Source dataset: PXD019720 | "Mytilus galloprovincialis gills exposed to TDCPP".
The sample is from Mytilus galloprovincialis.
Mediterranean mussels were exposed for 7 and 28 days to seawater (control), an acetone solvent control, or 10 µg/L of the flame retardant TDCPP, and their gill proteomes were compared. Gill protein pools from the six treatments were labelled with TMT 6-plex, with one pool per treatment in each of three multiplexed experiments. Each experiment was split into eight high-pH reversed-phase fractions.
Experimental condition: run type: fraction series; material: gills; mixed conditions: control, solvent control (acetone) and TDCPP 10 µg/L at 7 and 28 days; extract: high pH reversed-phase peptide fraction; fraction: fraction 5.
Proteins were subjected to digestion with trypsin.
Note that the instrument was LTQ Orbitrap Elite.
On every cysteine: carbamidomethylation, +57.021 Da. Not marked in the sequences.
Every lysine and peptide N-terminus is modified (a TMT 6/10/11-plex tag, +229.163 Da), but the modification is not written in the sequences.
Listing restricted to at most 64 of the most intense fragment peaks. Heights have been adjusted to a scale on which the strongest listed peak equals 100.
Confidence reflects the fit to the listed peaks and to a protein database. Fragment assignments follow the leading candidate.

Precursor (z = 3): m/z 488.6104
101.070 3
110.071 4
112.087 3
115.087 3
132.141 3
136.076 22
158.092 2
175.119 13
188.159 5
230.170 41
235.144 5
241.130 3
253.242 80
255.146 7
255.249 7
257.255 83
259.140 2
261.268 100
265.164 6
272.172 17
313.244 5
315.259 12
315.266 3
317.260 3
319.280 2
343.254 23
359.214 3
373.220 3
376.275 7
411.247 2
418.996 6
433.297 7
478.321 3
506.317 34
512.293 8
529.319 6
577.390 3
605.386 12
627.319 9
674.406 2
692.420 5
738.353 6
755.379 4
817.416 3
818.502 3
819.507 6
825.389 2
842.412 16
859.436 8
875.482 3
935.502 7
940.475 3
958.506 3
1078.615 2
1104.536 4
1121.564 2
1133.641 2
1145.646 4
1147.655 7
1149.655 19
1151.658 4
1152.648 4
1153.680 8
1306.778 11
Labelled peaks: y1 +R = 175.119, y2 +P = 272.172, y4 +TR = 529.319, y4++ = 265.164, y7 +SQD = 859.436, y8 +V = 958.506, y9 +Y = 1121.564, b1 +I = 343.254, b2 +Y = 506.317, b3 +V = 605.386, b4 +S = 692.420, b6 +QD = 935.502, y1-NH3 = 158.092, y2-NH3 = 255.146, y3-NH3 = 411.247, y4-NH3 = 512.293, y5-NH3 = 627.319, y6-NH3 = 755.379, y7-NH3 = 842.412, y9-NH3 = 1104.536, b4-H2O = 674.406, a1 = 315.259, a2 = 478.321, a3 = 577.390, imm(Q) = 101.070, imm(R-NH3) = 112.087, imm(Y) = 136.076, intact tag = 230.170
First choice: IYVSQDTRPR
Confidence: very strong
Modifications: only the fixed ones | Formula: C61[13C]4H107N18[15N]O19 | Theoretical neutral mass: 1462.8095 Da | Matched intensity: 40% | Backbone bonds with an ion: 7 of 9 | Measured neutral mass: 1462.809 Da | Order not shown by the fragments: Q5-D6, T7-R8